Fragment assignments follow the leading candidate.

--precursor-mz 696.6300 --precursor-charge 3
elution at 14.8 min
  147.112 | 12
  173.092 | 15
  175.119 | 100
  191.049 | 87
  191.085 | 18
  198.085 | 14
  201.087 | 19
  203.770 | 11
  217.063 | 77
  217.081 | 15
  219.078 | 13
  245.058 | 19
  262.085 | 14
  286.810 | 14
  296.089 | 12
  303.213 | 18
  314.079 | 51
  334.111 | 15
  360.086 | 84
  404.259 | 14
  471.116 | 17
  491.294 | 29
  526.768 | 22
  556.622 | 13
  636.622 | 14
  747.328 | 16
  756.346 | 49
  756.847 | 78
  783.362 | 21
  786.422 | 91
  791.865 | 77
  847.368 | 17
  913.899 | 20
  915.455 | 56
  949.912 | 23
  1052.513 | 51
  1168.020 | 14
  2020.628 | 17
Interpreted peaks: y1 = 175.119, y2 = 303.213, y3 = 404.259, y4 = 491.294, y7 = 786.422, y8 = 915.455, y9 = 1052.513, y9 2+ = 526.768, y14 2+ = 756.346, y15 2+ = 791.865, y17 2+ = 913.899, b1 = 191.049, b2 = 262.085, y16-H2O 2+ = 847.368, b2-CH4SO = 198.085, EA-CO internal = 173.092, EA internal = 201.087, SE internal = 217.081, y14 2+ 13C = 756.847
ID: [+43.0058]-M[+15.9949]ADEAGSEADHEGTHSTKR (firm, 99%)
Elemental formula: C80H126N28O36S
Monoisotopic mass: 2086.8610 Da
Error: +3.4 ppm
Explained intensity: 63%
Protein: Fibrinogen alpha chain (FGA, P02671)
Organism: Homo sapiens
Neutral mass: 2086.868 Da

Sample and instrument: The sample was taken from Homo sapiens. Conditions of this sample: material: lung tissue; clinical group: adjacent non-tumor lung; method: label-free LC-MS/MS, Q Exactive, basic reversed-phase fractionation; fraction: bRPLC fraction 05. Digestion enzyme: trypsin. The fragments were produced by HCD.